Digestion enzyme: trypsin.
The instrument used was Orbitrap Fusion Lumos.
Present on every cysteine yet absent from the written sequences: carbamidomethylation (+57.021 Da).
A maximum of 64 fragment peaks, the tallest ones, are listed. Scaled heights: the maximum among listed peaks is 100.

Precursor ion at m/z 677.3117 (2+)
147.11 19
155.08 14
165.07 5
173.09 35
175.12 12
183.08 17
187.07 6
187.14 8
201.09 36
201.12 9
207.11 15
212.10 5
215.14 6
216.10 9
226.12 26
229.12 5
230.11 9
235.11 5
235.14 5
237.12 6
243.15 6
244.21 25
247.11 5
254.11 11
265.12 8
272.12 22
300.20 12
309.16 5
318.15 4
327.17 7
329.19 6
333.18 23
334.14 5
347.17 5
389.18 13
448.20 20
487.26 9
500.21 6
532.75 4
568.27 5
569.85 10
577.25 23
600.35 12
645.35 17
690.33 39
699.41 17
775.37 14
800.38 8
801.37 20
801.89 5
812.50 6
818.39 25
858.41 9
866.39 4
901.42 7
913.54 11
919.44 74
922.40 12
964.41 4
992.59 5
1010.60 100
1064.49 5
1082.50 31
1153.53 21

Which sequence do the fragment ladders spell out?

Neutral mass 1352.609 Da (precursor m/z 677.3117, 2+).

The y series is read from the C-terminus and starts from water plus a proton (19.018):
y1 147.11: +128.09 = K
y? 333.18: +186.07 = tentatively W, or A + D, or E + G, order unknown
y? 448.20: +115.02 = D
y? 577.25: +129.05 = E
y? 690.33: +113.08 = L/I
y? 818.39: +128.06 = Q
y? 919.44: +101.05 = T
y? 1082.50: +163.06 = Y
y? 1153.53: +71.03 = A
From: last y ion; to: whole peptide (MH+); difference: 200.09 = tentatively A + E, order unknown

With a proton (1.007) as the starting point, the b ladder from the N-terminus reads:
b2 201.09: +200.08 = tentatively A + E, order unknown
b3 272.12: +71.03 = A

These steps get as far as <gap 200.08>AYTQLED<gap 186.07>K, leaving the gaps open. Each L may be isoleucine.

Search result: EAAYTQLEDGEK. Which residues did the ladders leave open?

200.08 = EA (calculated 200.080)
186.07 = GE (calculated 186.064)
The whole peptide comes to 1352.610 Da, against 1352.609 measured.

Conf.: very high, 99%
Marked peaks: 147.11 y(1), 333.18 y(3), 448.20 y(4), 577.25 y(5), 690.33 y(6), 818.39 y(7), 919.44 y(8), 1082.50 y(9), 1153.53 y(10), 201.09 b(2), 272.12 b(3), 800.38 y(7)-H2O, 801.37 y(7)-NH3, 901.42 y(8)-H2O, 1064.49 y(9)-H2O, 532.75 y(9)-H2O++, 568.27 y(10)-H2O++, 183.08 b(2)-H2O, 254.11 b(3)-H2O, 173.09 a(2), 207.11 int. AY-CO, 212.10 int. TQ-H2O, 230.11 int. TQ, 235.11 int. AY, 237.12 int. YT-CO, 247.11 int. YT-H2O, 265.12 int. YT
Another precursor seems to contribute: EGFVM[Oxidation]SNNIGDR [z=2] - 175.12 y(1), 187.07 b(2), 334.14 b(3), 347.17 y(3), 775.37 y(7), 922.40 y(8)